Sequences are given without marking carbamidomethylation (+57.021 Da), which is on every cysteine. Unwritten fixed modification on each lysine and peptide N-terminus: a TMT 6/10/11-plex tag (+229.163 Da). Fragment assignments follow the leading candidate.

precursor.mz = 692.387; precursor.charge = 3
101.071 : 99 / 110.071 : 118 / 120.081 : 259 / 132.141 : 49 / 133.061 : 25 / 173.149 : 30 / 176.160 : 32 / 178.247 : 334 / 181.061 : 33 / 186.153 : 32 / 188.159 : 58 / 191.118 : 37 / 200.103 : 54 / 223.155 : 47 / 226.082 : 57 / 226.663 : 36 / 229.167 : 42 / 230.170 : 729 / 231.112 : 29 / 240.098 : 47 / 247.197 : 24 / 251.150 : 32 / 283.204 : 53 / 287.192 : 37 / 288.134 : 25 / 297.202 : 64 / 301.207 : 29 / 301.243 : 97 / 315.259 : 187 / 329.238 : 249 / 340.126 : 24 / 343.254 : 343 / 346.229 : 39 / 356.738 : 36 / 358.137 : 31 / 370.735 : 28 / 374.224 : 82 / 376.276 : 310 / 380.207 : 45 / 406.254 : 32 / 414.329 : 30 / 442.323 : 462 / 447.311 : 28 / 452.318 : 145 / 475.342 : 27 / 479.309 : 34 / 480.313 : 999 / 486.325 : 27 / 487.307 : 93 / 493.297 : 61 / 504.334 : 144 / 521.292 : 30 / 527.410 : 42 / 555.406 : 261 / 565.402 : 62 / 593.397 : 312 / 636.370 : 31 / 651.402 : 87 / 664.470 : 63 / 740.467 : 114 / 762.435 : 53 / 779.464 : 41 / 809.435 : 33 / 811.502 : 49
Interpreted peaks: y1 at 376.276, y2 at 504.334, y3 at 651.402, y4 at 779.464, b1 at 343.254, b2 at 480.313, b3 at 593.397, b3++ at 297.202, b4 at 740.467, b4++ at 370.735, b5 at 811.502, b5++ at 406.254, y2-H2O at 486.325, y2-NH3 at 487.307, y4-NH3 at 762.435, a1 at 315.259, a2 at 452.318, a3 at 565.402, internal AQ at 200.103, internal HI-CO at 223.155, internal HI at 251.150, internal QND at 358.137, imm. Q at 101.071, imm. H at 110.071, imm. F at 120.081, whole tag at 230.170
Call: IHIFAQQNDQFQK (confidence 0.99)
Modifications: only the fixed ones
Formula: C89[13C]8H149N23[15N]2O25
Calculated monoisotopic mass: 2074.1366 Da
Matched intensity: 62%
Cleavages seen: 9 of 12
Protein match: Elongator complex protein 2 (ELP2, Q6IA86)
Protein positions: 187-199
Organism: Homo sapiens
Observed mass: 2074.139 Da
Order not shown by the fragments: Q6-D9

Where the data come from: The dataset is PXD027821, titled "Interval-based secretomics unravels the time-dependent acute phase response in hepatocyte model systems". Sample from Homo sapiens. The sample: material: secretome (cell culture supernatant). The digest was prepared with trypsin. The spectra were recorded on Q Exactive.